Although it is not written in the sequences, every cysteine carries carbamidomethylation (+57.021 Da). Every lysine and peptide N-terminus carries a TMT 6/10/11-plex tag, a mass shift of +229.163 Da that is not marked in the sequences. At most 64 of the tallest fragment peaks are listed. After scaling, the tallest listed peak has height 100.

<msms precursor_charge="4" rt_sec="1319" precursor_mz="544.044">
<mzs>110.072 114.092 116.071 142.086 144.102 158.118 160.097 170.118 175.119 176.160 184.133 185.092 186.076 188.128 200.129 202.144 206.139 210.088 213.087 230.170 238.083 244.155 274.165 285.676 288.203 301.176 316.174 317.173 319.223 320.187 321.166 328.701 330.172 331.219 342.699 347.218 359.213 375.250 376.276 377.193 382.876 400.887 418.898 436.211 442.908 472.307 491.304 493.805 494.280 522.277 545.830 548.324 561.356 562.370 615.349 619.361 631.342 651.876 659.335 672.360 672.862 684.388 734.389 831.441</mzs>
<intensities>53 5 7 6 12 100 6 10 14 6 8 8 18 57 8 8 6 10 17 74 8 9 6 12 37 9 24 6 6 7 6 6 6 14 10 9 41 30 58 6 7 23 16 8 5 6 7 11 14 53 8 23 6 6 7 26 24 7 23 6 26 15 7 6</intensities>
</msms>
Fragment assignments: 110.072 (imm H), 230.170 (whole tag), 301.176 (y4-H2O++), 321.166 (b3-H2O++), 330.172 (b3++), 331.219 (a1), 359.213 (b1), 376.276 (y1), 436.211 (b5++), 491.304 (y2), 494.280 (a2), 522.277 (b2), 548.324 (y3), 619.361 (y4), 631.342 (a3), 651.876 (y8++), 659.335 (b3), 684.388 (internal-PDKN), 734.389 (y5), 831.441 (y6)
What it could be: {"EYHPDKNPN(deam)AGDK": "95%"}
PTMs: deamidation on N9
Molecular formula: C87[13C]12H152N21[15N]3O30
Calculated monoisotopic mass: 2172.1420 Da
Share of listed intensity explained: 44%
Cleavages seen: 10 of 12
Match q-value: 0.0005
Protein: DnaJ homolog subfamily A member 2 (Dnaja2, Q9QYJ0)
Position in protein: 34-46
Protein's organism: Mus musculus

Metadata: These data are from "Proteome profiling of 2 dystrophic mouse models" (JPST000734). Species: Mus musculus. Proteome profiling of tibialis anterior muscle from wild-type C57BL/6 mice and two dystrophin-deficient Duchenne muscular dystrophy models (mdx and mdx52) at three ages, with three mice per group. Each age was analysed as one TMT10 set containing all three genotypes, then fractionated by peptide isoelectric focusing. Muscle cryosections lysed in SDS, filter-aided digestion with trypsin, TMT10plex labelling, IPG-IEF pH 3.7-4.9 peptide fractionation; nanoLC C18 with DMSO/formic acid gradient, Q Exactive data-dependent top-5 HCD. Experimental condition: strain: C57BL/6 background; material: tibialis anterior muscle; health: mixed: healthy and Duchenne muscular dystrophy models; time: 16 weeks of age; multiplexed genotypes: wild type, mdx, mdx52 (3 mice each); fraction: IEF fraction 53. The sample was digested using trypsin. Spectra from Q Exactive, fragmentation method HCD.